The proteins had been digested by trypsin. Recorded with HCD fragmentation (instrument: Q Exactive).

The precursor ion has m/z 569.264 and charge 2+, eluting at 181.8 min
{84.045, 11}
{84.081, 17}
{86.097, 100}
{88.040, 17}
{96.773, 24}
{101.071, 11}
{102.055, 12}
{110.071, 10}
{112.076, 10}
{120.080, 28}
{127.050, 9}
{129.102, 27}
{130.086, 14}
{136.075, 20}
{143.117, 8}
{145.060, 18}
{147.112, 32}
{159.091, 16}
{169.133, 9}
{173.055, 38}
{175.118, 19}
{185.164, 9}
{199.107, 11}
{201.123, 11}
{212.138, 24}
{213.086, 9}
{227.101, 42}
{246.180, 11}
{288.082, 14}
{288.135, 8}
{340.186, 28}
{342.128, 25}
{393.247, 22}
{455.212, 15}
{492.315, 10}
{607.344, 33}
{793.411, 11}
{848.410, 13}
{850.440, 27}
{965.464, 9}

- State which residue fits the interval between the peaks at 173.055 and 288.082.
  It works out to 115.027, which fits aspartate (D) (residue mass 115.027).

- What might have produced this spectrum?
  DGDGWDVFVK
Chance of being right: 99%

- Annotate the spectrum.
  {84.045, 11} ?
{84.081, 17} immonium K-NH3
{86.097, 100} ?
{88.040, 17} a(1)
{96.773, 24} ?
{101.071, 11} ?
{102.055, 12} ?
{110.071, 10} ?
{112.076, 10} ?
{120.080, 28} immonium F
{127.050, 9} ?
{129.102, 27} y(1)-H2O
{130.086, 14} y(1)-NH3
{136.075, 20} ?
{143.117, 8} ?
{145.060, 18} a(2)
{147.112, 32} y(1)
{159.091, 16} immonium W
{169.133, 9} ?
{173.055, 38} b(2)
{175.118, 19} ?
{185.164, 9} ?
{199.107, 11} ?
{201.123, 11} ?
{212.138, 24} ?
{213.086, 9} ?
{227.101, 42} ?
{246.180, 11} y(2)
{288.082, 14} b(3)
{288.135, 8} ?
{340.186, 28} ?
{342.128, 25} ?
{393.247, 22} y(3)
{455.212, 15} ?
{492.315, 10} y(4)
{607.344, 33} y(5)
{793.411, 11} y(6)
{848.410, 13} ?
{850.440, 27} y(7)
{965.464, 9} y(8)

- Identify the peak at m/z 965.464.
  What appears at m/z 965.464 is y(8), namely the last 8 residues (DGWDVFVK), charge 1+.

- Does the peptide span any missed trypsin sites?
  No missed sites.

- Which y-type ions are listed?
  y1, y2, y3, y4, y5, y6, y7 and y8.